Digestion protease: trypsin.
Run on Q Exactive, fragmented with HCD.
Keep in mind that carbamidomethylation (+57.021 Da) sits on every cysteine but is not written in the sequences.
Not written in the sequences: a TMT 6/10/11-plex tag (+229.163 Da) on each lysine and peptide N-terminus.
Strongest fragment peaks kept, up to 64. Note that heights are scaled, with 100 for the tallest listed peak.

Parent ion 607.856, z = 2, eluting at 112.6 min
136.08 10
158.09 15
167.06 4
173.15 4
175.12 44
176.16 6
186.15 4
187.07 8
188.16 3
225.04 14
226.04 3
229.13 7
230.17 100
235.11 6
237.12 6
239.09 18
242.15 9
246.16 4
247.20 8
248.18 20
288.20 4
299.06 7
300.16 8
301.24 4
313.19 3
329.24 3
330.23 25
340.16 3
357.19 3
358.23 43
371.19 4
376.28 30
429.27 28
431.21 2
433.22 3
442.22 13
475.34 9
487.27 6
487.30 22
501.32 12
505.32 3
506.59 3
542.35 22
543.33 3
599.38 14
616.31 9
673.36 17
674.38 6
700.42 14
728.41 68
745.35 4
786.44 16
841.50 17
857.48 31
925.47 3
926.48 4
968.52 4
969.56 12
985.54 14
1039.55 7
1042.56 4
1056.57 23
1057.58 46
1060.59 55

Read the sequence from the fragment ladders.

The neutral mass is 1213.697 Da for the 2+ precursor at m/z 607.856.

y ladder from the C-terminus, baseline water + proton = 19.018:
y1 175.12: +156.10 = R
y2 246.16: +71.04 = A
y4 487.30: +241.14 = tentatively L/I + Q, order unknown
y ion 673.36: +186.06 = tentatively W, or A + D, or E + G, order unknown
y ion 786.44: +113.08 = L/I
y ion 857.48: +71.04 = A
Remaining mass between the last y ion and MH+: 357.22 = Q with the terminal +229.16

Series: b; read from: N-terminus; start: a proton (1.007):
b1 358.23: +357.22 = Q with the terminal +229.16
b2 429.27: +71.04 = A
b3 542.35: +113.08 = L/I
b ion 728.41: +186.06 = tentatively W, or A + D, or E + G, order unknown
b ion 841.50: +113.09 = L/I
b ion 969.56: +128.06 = Q
Difference between MH+ less water and the last b ion: 227.13 = tentatively A + R, or L/I + N, or Q + V, order unknown

That gives QAL(186.06 Da)LQAR; these steps do not settle the rest. Any L could be I.

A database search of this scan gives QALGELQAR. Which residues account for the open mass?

186.06: GE, 186.064 by calculation
The peptide's calculated mass is 1213.698 Da.

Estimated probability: 99%
Fragment ions: 230.17 [cleaved tag], 728.41 [b(5)], 175.12 [y(1)], 358.23 [b(1)], 857.48 [y(8)], 429.27 [b(2)], 330.23 [a(1)], 487.30 [y(4)], 542.35 [b(3)], 673.36 [y(6)], 841.50 [b(6)], 786.44 [y(7)], 158.09 [y(1)-NH3], 700.42 [a(5)], 969.56 [b(7)], 242.15 [LQ internal], 300.16 [LGE internal], 187.07 [GE internal], 229.13 [y(2)-NH3], 246.16 [y(2)], 371.19 [ELQ internal], 313.19 [LQA internal], 357.19 [y(3)-NH3]